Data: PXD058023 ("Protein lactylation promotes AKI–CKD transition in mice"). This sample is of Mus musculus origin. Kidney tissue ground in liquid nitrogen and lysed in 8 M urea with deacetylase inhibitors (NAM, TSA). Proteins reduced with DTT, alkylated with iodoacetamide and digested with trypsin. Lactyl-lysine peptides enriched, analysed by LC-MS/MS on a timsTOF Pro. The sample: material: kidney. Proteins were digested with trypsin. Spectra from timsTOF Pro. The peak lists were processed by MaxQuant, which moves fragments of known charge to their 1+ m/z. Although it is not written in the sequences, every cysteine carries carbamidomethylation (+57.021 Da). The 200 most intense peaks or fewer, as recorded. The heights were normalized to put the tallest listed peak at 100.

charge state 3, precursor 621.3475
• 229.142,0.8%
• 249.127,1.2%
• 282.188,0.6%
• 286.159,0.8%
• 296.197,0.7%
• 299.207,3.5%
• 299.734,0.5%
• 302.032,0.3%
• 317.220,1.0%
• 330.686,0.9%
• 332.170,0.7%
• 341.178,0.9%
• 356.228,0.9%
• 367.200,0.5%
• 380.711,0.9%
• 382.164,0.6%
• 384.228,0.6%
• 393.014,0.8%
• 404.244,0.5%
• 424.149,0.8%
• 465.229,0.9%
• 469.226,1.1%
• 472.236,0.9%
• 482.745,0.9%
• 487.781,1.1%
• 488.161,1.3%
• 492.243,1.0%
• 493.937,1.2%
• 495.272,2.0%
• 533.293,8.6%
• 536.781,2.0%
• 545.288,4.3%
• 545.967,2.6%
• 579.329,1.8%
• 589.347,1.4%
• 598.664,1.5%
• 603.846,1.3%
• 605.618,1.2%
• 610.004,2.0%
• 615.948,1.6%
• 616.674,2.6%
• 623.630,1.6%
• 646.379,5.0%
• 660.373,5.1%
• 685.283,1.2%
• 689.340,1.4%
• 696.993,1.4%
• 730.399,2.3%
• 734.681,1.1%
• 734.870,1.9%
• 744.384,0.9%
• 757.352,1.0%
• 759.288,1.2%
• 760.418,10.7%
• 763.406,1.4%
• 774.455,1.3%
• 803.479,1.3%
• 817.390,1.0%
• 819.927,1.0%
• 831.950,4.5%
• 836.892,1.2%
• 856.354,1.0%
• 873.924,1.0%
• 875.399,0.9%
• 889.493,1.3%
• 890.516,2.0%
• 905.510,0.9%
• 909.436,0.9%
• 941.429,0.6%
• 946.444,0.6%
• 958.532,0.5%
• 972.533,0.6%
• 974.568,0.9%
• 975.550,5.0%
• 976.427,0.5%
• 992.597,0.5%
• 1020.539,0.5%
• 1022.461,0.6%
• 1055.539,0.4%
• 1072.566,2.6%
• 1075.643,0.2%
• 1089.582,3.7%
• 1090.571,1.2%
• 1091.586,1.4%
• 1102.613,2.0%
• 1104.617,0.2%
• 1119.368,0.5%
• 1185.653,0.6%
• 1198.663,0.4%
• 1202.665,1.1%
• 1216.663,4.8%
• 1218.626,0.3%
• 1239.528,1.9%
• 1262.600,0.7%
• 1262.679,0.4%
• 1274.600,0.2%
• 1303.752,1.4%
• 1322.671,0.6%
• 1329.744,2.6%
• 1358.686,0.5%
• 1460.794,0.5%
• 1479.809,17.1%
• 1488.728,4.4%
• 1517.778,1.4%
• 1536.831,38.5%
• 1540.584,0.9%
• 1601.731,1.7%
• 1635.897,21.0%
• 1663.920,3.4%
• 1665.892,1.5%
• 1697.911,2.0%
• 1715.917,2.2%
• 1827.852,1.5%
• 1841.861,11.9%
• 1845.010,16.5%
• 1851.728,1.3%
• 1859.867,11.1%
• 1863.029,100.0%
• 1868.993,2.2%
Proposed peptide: AKPSYLIDK[+86.0368]NLESAVK
Match confidence: highly likely
Modified residues: hydroxyisobutyrylation on K9
Elemental formula: C84H140N20O27
Theoretical neutral mass: 1861.0197 Da
Explained intensity: 19%
Residues whose order the peaks leave open: A1-K2, P3-S4, Y5-L6, A14-V15
Identified fragments: {"299.207": "y3-H2O", "317.220": "y3", "330.686": "b6^2", "356.228": "a4", "367.200": "b4-NH3", "380.711": "y7^2", "384.228": "b4", "404.244": "y4", "487.781": "y8^2", "533.293": "y5", "536.781": "y9-NH3^2", "545.288": "y9^2", "646.379": "y6", "660.373": "b6", "760.418": "y7", "831.950": "y14^2", "974.568": "y8", "1072.566": "y9-NH3", "1089.582": "y9", "1102.613": "b9", "1185.653": "y10-NH3", "1198.663": "b10-H2O", "1202.665": "y10", "1216.663": "b10", "1329.744": "b11", "1460.794": "y12-H2O", "1697.911": "b15-H2O", "1715.917": "b15"}